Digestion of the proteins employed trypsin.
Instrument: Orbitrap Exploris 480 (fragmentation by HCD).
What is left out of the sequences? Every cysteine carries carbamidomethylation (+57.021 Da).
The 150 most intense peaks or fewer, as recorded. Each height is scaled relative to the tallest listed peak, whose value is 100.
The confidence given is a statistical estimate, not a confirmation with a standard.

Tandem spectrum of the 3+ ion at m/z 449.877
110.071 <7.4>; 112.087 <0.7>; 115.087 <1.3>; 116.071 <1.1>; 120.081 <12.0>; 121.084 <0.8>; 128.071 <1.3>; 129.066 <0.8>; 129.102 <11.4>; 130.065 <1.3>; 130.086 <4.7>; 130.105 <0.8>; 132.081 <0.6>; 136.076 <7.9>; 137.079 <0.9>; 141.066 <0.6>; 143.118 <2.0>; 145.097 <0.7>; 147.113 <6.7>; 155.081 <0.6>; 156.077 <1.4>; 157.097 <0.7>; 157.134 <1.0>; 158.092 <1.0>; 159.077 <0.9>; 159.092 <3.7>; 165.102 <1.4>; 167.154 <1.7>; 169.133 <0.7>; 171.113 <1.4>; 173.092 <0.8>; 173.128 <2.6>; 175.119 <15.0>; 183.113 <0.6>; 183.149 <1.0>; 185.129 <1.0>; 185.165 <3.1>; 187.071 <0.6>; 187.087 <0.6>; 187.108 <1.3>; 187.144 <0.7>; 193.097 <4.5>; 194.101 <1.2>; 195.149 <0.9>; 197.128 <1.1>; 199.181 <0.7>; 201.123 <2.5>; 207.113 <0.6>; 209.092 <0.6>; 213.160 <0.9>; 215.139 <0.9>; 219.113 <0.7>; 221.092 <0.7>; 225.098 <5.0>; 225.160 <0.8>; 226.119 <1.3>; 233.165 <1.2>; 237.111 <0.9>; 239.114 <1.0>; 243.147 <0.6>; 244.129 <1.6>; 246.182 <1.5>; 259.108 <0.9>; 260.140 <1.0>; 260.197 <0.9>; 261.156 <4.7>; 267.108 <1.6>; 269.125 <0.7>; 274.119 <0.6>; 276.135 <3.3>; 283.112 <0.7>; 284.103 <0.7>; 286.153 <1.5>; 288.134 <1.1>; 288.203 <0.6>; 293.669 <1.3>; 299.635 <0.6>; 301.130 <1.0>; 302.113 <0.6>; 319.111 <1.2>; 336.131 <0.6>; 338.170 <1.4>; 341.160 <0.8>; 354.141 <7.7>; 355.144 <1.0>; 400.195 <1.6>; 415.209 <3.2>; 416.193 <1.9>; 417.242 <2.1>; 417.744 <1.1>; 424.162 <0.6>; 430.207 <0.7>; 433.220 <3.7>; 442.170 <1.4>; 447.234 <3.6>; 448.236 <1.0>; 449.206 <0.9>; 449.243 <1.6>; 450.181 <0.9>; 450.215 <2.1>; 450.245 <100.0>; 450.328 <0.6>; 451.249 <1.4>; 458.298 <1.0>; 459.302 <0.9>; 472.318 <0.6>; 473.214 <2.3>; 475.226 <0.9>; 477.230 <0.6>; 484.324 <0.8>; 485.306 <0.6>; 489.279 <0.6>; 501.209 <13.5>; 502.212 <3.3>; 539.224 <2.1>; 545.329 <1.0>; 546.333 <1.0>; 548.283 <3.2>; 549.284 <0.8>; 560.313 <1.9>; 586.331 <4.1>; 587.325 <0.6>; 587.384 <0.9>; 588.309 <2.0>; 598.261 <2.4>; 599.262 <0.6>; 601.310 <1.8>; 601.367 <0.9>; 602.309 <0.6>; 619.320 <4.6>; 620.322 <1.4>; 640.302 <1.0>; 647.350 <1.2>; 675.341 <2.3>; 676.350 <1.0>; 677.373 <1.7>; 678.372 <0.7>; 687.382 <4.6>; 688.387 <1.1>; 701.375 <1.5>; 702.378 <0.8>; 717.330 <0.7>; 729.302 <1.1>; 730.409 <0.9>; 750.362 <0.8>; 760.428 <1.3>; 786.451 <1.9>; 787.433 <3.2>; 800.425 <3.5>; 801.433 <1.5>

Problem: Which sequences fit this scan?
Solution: SHEFPMATWNK
Certainty: high, 99%
Other contenders: nothing close

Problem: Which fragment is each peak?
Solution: b4+ = 501.209 | F immonium = 120.081 | y1-H2O+ = 129.102 | b3+ = 354.141 | H immonium = 110.071 | y1+ = 147.113 | b2+ = 225.098 | y2+ = 261.156 | y1-NH3+ = 130.086 | y5+ = 619.320 | W immonium = 159.092 | y3+ = 447.234 | b4+ M+1 = 502.212 | y7-H2O++ = 415.209 | y4+ = 548.283 | b5+ = 598.261 | a4+ = 473.214 | y5-H2O+ = 601.310 | y2-NH3+ = 244.129 | y5+ M+1 = 620.322 | b6+ = 729.302 | b3+ M+1 = 355.144 | y3+ M+1 = 448.236 | y1-H2O+ M+1 = 130.105 | y4+ M+1 = 549.284 | y6+ = 750.362 | F immonium M+1 = 121.084 | y3-NH3+ = 430.207 | b3-H2O+ = 336.131 | b5++ = 299.635 | b5+ M+1 = 599.262 | y2-H2O+ = 243.147 | y5-H2O+ M+1 = 602.309

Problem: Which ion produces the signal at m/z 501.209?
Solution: The signal at m/z 501.209 corresponds to b4+, namely the first 4 residues (SHEF), charge 1+.

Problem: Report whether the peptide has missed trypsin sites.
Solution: There are none.

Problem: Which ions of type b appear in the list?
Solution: b2, b3, b4, b5 and b6.

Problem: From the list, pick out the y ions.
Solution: y1, y2, y3, y4, y5 and y6.